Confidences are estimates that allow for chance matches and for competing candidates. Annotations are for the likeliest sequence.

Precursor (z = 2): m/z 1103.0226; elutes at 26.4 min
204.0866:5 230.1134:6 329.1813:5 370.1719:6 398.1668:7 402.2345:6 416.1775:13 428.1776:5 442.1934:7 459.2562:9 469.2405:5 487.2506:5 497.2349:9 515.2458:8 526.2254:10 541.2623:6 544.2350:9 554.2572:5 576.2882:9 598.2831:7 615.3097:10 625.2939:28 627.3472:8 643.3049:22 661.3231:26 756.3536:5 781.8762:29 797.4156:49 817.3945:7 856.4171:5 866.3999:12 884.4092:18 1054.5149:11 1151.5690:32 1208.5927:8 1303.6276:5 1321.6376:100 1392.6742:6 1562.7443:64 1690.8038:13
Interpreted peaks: 402.2345 [y4]; 459.2562 [y5 +G]; 627.3472 [y7 +PA]; 797.4156 [y9 +P(ox)G]; 1054.5149 [y12 +P(ox)GS]; 1151.5690 [y13 +P]; 576.2882 [y13^2]; 1208.5927 [y14 +G]; 1321.6376 [y15 +P(ox)]; 661.3231 [y15^2]; 1392.6742 [y16 +A]; 1562.7443 [y18 +P(ox)G]; 781.8762 [y18^2]; 817.3945 [y19^2 +A]; 1690.8038 [y20 +G]; 416.1775 [b5]; 515.2458 [b6 +V]; 643.3049 [b8 +GA]; 756.3536 [b9 +P(ox)]; 884.4092 [b11 +GA]; 1303.6276 [y15-18]; 398.1668 [b5-18]; 497.2349 [b6-18]; 554.2572 [b7-18]; 625.2939 [b8-18]; 866.3999 [b11-18]; 487.2506 [a6]; 615.3097 [a8]; 856.4171 [a11]; 230.1134 [TGA internal]; 329.1813 [TGAV internal]; 428.1776 [P(ox)GSP(ox)G internal]
ID: GETGAVGAP(ox)GAP(ox)GPP(ox)GSP(ox)GPAGPTGK (75%)

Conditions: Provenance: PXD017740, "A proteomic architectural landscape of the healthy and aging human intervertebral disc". Source species: Homo sapiens. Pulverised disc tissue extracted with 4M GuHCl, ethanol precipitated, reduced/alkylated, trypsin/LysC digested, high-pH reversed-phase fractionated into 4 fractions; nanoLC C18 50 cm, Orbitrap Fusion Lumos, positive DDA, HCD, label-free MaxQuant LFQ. Experimental condition: material: intervertebral disc; extract: 4M guanidine hydrochloride extract, tryptic peptides; fraction: high pH reversed-phase fraction 2. Digestion enzyme: trypsin. Data were collected with HCD fragmentation on Orbitrap Fusion Lumos.